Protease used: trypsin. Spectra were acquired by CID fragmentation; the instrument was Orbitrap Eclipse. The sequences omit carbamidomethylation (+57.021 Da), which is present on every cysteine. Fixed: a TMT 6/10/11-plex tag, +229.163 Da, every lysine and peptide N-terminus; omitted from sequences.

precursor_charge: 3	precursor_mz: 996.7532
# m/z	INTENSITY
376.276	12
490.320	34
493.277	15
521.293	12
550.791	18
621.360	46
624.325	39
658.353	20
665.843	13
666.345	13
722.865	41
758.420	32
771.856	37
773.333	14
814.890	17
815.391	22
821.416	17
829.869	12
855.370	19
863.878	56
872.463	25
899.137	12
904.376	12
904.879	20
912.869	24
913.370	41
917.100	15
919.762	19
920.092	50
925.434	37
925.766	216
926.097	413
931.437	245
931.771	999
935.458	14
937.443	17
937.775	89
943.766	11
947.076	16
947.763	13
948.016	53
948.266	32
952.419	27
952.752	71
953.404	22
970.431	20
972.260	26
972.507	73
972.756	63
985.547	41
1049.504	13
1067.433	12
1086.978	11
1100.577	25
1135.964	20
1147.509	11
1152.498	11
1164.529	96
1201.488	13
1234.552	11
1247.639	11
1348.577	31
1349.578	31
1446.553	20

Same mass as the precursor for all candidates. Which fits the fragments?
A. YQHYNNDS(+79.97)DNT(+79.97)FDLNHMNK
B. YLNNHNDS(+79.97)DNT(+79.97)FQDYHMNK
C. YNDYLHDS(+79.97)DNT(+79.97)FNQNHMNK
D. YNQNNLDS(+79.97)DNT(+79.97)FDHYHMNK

The answer is A, YQHYNNDS(+79.97)DNT(+79.97)FDLNHMNK. Match counts for b and y ions: 20 for A, 4 for B, 5 for C and 4 for D.

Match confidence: confident, 99%
Peak identities: {"376.276": "y_1", "490.320": "y_2", "493.277": "y_6++", "521.293": "b_2", "550.791": "y_7++", "621.360": "y_3", "624.325": "y_8++", "658.353": "b_3", "665.843": "y_9-H3PO4++", "666.345": "y_9-H3PO4++ 13C", "722.865": "y_10-H3PO4++", "758.420": "y_4", "771.856": "y_10++", "821.416": "b_4", "863.878": "y_12-H3PO4++", "872.463": "y_5", "912.869": "y_12++", "913.370": "y_12++ 13C", "935.458": "b_5", "985.547": "y_6", "1049.504": "b_6", "1100.577": "y_7", "1147.509": "b_7-NH3", "1164.529": "b_7", "1247.639": "y_8", "1348.577": "b_9-H3PO4", "1349.578": "b_9-H3PO4 13C", "1446.553": "b_9"}